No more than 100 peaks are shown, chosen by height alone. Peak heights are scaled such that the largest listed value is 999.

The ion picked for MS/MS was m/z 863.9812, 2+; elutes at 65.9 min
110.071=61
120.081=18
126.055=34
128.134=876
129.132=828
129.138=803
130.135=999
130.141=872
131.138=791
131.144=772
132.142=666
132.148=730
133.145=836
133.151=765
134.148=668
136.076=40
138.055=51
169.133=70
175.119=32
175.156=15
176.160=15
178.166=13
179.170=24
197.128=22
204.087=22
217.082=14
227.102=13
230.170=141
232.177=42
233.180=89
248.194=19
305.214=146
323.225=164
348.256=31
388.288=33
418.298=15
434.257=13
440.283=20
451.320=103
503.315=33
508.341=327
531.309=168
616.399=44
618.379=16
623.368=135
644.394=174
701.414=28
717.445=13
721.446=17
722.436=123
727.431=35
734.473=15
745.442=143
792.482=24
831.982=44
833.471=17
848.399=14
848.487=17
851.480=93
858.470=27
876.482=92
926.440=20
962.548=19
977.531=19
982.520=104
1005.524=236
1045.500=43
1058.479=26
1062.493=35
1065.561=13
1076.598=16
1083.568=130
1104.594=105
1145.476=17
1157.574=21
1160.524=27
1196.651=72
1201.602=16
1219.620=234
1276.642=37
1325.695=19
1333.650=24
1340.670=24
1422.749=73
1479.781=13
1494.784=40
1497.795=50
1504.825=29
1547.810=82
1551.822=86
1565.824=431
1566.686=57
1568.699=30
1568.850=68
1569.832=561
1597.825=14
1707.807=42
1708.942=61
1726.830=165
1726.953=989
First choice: [+304.2071]-PELTMEVDGK[+304.2071] (0.99)
Precursor error: +0.6 ppm
Explained intensity: 80%
Bond coverage: 9 of 9
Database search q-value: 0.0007
Protein's organism: Rattus norvegicus
Neutral mass: 1725.948 Da
Specificity: one end was not made by the enzyme
Stretches of unproven order: none
Peak annotations: tag reporter 128.134 | tag reporter 129.132 | tag reporter 129.138 | tag reporter 130.135 | tag reporter 130.141 | tag reporter 131.138 | tag reporter 131.144 | tag reporter 132.142 | tag reporter 132.148 | tag reporter 133.145 | tag reporter 133.151 | tag reporter 134.148 | whole tag 305.214 | y1+ 451.320 | a2+ 503.315 | y2+ 508.341 | b2+ 531.309 | a3+ 616.399 | y3+ 623.368 | b3+ 644.394 | a4+ 717.445 | y4+ 722.436 | b4-H2O+ 727.431 | b4+ 745.442 | y5-H2O+ 833.471 | a5+ 848.487 | y5+ 851.480 | b5-H2O+ 858.470 | b5+ 876.482 | a6+ 977.531 | y6+ 982.520 | b6+ 1005.524 | y7-H2O+ 1065.561 | a7+ 1076.598 | y7+ 1083.568 | b7+ 1104.594 | y8+ 1196.651 | b8-H2O+ 1201.602 | b8+ 1219.620 | b9+ 1276.642 | y9+ 1325.695 | p+ 1726.953

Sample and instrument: Derived from Rattus norvegicus. The sample: material: hippocampus; time: aged (70 weeks old at start); tmt mix: ethanol gavage and water gavage rats; fraction: 21. The digesting enzyme was trypsin. Instrument of acquisition: Q Exactive HF.